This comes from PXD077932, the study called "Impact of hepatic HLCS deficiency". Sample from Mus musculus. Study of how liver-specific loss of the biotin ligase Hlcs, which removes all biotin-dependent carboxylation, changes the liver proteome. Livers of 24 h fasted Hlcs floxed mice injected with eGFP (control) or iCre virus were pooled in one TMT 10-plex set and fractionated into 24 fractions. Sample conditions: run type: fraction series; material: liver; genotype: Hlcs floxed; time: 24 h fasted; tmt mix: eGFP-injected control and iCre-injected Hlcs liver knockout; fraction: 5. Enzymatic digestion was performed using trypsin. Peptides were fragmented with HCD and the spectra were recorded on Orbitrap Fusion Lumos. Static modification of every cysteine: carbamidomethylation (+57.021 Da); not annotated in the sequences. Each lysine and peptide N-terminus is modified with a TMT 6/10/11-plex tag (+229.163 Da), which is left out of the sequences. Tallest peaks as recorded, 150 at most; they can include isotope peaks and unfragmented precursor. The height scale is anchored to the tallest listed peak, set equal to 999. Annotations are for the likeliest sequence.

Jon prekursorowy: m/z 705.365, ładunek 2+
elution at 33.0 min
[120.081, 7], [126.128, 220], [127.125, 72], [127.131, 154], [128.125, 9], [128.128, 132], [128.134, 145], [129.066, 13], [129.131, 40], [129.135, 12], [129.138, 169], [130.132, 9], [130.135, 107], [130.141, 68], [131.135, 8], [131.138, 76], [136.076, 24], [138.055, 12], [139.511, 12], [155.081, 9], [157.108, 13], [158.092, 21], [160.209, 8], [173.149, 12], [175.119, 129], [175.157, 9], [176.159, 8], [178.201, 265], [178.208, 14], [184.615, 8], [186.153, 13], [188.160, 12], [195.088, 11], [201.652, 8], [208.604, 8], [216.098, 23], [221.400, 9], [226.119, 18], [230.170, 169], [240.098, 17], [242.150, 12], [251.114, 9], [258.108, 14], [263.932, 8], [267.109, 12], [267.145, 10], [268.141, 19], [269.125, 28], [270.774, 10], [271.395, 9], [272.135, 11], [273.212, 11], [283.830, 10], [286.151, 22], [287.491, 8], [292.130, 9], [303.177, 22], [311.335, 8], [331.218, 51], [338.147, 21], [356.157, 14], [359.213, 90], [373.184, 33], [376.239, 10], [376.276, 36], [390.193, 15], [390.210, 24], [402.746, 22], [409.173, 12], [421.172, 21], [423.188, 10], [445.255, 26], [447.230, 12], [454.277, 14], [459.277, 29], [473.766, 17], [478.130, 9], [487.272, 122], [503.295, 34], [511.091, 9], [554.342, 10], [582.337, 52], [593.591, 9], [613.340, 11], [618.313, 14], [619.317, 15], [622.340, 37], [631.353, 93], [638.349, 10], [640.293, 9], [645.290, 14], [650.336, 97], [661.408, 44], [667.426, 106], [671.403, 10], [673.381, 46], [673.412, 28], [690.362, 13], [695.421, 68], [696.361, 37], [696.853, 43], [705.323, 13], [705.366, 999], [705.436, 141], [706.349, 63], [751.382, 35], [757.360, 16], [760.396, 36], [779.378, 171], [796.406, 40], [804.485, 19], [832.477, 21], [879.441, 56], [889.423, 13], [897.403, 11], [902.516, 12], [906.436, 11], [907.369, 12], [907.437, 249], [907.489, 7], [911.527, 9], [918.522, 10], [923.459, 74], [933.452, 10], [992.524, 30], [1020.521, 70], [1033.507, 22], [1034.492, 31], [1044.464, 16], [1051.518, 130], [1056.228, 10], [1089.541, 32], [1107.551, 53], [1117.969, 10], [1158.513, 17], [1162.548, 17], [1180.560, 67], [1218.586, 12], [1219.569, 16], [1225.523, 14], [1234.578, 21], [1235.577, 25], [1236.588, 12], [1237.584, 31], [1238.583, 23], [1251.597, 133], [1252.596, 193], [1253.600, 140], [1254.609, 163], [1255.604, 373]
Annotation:
ion	m/z
y1 +R	175.119
y2 +Q	303.177
y3 +S	390.210
y4 +L	503.295
y5 +Q	631.353
y6 +E	760.396
y7 +Y	923.459
y8 +Q	1051.518
b1 +E	359.213
b2 +Q	487.272
b3 +Y	650.336
b4 +E	779.378
b5 +Q	907.437
b6 +L	1020.521
b7 +S	1107.551
y1-18	157.108
y1-17	158.092
y2-17	286.151
y3-17	373.184
y5-18	613.340
y7-17	906.436
y8-18	1033.507
y8-17	1034.492
b5-18	889.423
b7-18	1089.541
b8-17	1218.586
a1	331.218
a2	459.277
a3	622.340
a4	751.382
a5	879.441
a6	992.524
parent-18(2+)	696.361
parent-17(2+)	696.853
parent(2+)	705.366
int. SQ	216.098
int. EQ-18	240.098
int. QL	242.150
int. EQ	258.108
int. QY	292.130
int. QYE	421.172
Imm-Y	136.076
whole tag	230.170
tag reporter	126.128
tag reporter	127.125
tag reporter	127.131
tag reporter	128.125
tag reporter	128.128
tag reporter	128.134
tag reporter	129.131
tag reporter	129.135
tag reporter	129.138
tag reporter	130.132
tag reporter	130.135
tag reporter	130.141
tag reporter	131.135
tag reporter	131.138
Interpretation: EQYEQLSQR (0.99)
Modifications: only the fixed ones
Elemental formula: C57[13C]4H97N16[15N]O21
Calculated mass: 1408.7149 Da
From protein: Partitioning defective 3 homolog (Pard3, Q99NH2)
Residues the ladder does not order: none